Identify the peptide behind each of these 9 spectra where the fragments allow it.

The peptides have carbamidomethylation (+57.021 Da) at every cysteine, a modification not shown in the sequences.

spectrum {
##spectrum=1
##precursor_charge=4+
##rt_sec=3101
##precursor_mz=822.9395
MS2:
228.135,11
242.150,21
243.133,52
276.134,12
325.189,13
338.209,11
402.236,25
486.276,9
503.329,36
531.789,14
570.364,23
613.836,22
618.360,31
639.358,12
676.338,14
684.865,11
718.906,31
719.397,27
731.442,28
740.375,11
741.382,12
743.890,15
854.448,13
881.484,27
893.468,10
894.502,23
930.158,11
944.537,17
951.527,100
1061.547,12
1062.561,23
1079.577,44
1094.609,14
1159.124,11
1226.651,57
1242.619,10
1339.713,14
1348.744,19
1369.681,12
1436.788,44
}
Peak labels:
951.527: y8
1226.651: y10
243.133: b2
1079.577: y9
1436.788: y12
503.329: y4
618.360: y5
718.906: y12++
731.442: y6
894.502: y7
1062.561: y9-NH3
613.836: y10++
242.150: internal LQ
531.789: y9-NH3++
325.189: internal PIN
276.134: internal FQ
1159.124: y20++
228.135: internal IN
338.209: b3-H2O
740.375: b13-NH3++
Sequences that fit:
- ELLQQM[Oxidation]NVGTRPINLEPIFQGYIDSLKR: 90%
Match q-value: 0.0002 | Specificity: one end was not made by the enzyme

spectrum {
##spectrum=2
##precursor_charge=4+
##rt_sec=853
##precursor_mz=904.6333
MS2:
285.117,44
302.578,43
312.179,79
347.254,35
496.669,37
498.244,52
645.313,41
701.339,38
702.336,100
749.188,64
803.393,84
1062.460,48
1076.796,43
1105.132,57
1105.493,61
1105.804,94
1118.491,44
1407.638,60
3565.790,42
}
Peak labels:
702.336: y6
803.393: y7
312.179: y2
1407.638: y14
1105.132: y33+++
498.244: y4
1062.460: y21++
285.117: b3-H2O
645.313: y5
Sequences that fit:
- SSQSNYGQHGSGSSQSSGYGQHGSSSGQTTGFGQ[Deamidated]HR: 60%

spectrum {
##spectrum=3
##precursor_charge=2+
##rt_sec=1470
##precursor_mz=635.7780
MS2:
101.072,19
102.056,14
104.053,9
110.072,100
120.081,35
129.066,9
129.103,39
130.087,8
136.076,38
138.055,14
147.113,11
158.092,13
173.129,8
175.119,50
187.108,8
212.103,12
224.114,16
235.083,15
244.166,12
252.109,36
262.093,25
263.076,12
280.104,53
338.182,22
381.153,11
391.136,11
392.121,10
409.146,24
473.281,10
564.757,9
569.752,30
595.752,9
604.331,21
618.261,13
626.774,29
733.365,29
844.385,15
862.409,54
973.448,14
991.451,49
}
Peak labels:
110.072: imm. H
862.409: y7
280.104: b2
175.119: y1
991.451: y8
252.109: a2
626.774: precursor-H2O++
733.365: y6
262.093: b2-H2O
409.146: b3
604.331: y5
973.448: y8-H2O
102.056: imm. E
158.092: y1-NH3
263.076: b2-NH3
381.153: a3
391.136: b3-H2O
473.281: y4
392.121: b3-NH3
564.757: y9++
104.053: imm. M
Sequences that fit:
- [Formyl]-NHEEEMNALR: 85%
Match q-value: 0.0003

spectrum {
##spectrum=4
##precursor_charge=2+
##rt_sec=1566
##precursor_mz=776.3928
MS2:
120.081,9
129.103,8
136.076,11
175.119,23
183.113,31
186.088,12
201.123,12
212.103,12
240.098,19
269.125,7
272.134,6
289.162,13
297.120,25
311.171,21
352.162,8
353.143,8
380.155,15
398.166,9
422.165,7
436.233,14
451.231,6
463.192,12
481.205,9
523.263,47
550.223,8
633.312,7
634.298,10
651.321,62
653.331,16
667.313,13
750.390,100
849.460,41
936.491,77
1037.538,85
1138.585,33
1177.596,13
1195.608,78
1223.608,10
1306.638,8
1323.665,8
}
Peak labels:
750.390: y6
1037.538: y9
1195.608: y11
936.491: y8
651.321: y5
523.263: y4
849.460: y7
1138.585: y10
175.119: y1
653.331: y12-H2O++
436.233: y3
1177.596: y11-H2O
289.162: y2
186.088: internal QG
201.123: a2
634.298: y5-NH3
120.081: imm. F
1306.638: y12-NH3
1323.665: y12
633.312: y5-H2O
272.134: y2-NH3
Sequences that fit:
- [Formyl]-VTQGTTSVVQSFNR: 65%
- VT[Formyl]QGTTSVVQSFNR: 25%

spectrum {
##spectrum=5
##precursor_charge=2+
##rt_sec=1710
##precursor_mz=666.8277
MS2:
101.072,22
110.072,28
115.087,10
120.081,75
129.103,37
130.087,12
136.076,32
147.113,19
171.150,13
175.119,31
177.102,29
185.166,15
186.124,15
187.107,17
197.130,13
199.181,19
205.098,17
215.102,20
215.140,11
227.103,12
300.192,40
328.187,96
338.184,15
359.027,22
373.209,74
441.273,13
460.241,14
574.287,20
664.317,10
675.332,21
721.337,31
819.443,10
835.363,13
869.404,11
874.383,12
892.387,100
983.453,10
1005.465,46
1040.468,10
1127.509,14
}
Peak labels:
892.387: y9
328.187: b3
373.209: y3
1005.465: y10
300.192: a3
129.103: y1-H2O
675.332: y7
215.102: b2
574.287: y6
147.113: y1
187.107: a2
460.241: y4
441.273: b4
835.363: y8
130.087: y1-NH3
227.103: internal PE
874.383: y9-H2O
Sequences that fit:
- [Formyl]-SVIIGCTGGSPEK: 70%
- S[Formyl]VIIGCTGGSPEK: 15%

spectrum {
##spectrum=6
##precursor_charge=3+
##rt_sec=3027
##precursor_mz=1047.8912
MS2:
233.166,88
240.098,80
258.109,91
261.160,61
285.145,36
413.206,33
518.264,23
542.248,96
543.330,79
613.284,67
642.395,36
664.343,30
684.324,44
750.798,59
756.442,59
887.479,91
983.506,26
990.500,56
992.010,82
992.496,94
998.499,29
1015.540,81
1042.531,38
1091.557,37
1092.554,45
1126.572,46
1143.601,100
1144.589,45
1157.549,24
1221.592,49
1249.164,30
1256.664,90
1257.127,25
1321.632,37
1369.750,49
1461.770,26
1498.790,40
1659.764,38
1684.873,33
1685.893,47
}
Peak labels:
1143.601: y10
258.109: internal EQ
887.479: y8
1256.664: y11
233.166: a2
1015.540: y9
240.098: internal EQ-H2O
543.330: y5
261.160: b2
756.442: y7
1369.750: y12
1126.572: y10-NH3
1498.790: y13
642.395: y6
1684.873: y14
998.499: y9-NH3
518.264: b4
Sequences that fit:
- FLEQQNQVLQTKWELLQQMNVGTRPI: 90%
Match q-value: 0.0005 | Specificity: one end was not made by the enzyme

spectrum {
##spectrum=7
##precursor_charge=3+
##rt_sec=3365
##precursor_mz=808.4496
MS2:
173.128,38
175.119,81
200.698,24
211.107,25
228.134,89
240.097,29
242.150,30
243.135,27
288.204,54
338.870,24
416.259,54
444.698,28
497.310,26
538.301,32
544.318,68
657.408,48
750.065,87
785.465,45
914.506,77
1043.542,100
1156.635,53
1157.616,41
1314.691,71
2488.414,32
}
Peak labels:
1043.542: y8
228.134: b2
175.119: y1
914.506: y7
1314.691: y11
544.318: y4
416.259: y3
288.204: y2
1156.635: y9
657.408: y5
785.465: y6
538.301: b5-H2O
242.150: internal QL
243.135: internal LE
211.107: b2-NH3
Sequences that fit:
- VQLSQIQAQISALEEQLQQIR: 99%
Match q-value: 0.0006 | Specificity: one end was not made by the enzyme

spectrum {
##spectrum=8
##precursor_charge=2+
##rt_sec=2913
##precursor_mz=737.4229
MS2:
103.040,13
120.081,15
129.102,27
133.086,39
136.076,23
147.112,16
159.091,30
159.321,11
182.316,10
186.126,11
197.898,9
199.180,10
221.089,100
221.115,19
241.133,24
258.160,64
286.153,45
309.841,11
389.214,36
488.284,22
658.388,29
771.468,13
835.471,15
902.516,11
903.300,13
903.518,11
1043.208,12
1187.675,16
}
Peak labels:
258.160: a2
286.153: b2
389.214: y5
159.091: imm. W
658.388: y8
129.102: y1-H2O
488.284: y6
147.112: y1
1187.675: y13
771.468: y9
903.518: y10 isotope
902.516: y10
Sequences that fit:
- WVITAMLGLVGGAGK with an M+1 precursor: 99%
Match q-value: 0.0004

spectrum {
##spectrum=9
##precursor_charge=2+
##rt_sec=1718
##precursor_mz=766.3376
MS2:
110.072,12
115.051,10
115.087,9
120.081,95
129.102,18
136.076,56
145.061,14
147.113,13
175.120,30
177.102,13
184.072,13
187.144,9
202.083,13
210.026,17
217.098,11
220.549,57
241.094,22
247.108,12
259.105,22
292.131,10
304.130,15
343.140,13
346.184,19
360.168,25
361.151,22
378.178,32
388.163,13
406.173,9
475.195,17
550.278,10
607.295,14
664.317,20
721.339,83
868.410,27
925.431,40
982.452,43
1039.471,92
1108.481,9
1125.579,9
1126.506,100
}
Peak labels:
1126.506: y14
120.081: imm. F
1039.471: y13
721.339: y9
982.452: y12
925.431: y11
378.178: a5
175.120: y1
868.410: y10
259.105: b4
241.094: b4-H2O
664.317: y8
346.184: y4
475.195: b6-H2O
145.061: internal GS
607.295: y7
202.083: b3
184.072: b3-H2O
388.163: b5-H2O
550.278: y6
292.131: internal SGF
115.051: b2
406.173: b5
Sequences that fit:
- GGSGFSGGGFGGGGFGGGR: 99%
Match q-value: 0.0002 | Specificity: one end was not made by the enzyme

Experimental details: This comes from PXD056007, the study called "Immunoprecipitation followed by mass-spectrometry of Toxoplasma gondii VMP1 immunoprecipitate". The biological source of the sample is Toxoplasma gondii RH. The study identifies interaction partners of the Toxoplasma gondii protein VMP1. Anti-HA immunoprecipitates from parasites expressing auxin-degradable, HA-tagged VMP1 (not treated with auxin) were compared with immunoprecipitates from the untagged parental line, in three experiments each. Protease for the digest: trypsin. Data were collected with HCD fragmentation on Q Exactive HF.